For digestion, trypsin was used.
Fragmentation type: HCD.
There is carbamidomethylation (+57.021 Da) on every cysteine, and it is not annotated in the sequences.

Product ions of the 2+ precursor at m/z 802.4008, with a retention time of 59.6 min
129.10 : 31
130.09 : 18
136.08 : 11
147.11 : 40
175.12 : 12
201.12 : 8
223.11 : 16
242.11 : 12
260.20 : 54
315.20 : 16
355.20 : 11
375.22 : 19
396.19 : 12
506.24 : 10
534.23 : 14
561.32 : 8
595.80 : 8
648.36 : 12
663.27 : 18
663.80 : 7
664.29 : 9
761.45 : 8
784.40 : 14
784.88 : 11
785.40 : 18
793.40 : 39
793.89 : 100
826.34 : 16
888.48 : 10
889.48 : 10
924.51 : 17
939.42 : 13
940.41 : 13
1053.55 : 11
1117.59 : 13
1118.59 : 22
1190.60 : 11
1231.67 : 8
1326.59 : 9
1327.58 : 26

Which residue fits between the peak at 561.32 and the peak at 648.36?
Difference 87.04, in line with serine (S) (residue mass 87.03).

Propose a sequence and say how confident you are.
1) QGIDHEYLSSVDLK	99%

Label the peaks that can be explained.
y1 at 147.11 | y2 at 260.20 | y3 at 375.22 | y5 at 561.32 | y6 at 648.36 | y7 at 761.45 | y8 at 924.51 | y9 at 1053.55 | y10 at 1190.60 | y10^2+ at 595.80 | y1-H2O at 129.10 | y1-NH3 at 130.09 | b4-H2O at 396.19 | b5-NH3 at 534.23 | b6-NH3 at 663.27 | b7-NH3 at 826.34 | b8-NH3 at 939.42 | b12-H2O at 1326.59 | b12-NH3 at 1327.58 | b12-H2O^2+ at 663.80 | b12-NH3^2+ at 664.29 | precursor-H2O^2+ at 793.40 | precursor-NH3^2+ at 793.89 | int(LS) at 201.12 | Y immonium at 136.08

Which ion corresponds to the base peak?
That peak, m/z 793.89, is precursor-NH3^2+: the whole peptide after loss of ammonia.

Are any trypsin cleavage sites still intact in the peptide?
Missed sites: 0.

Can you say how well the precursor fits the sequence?
The calculated value is m/z 802.4018, and the resulting error is -1.2 ppm.

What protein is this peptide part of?
Peroxisomal sarcosine oxidase (Pipox, Q9D826), residues 113 to 126.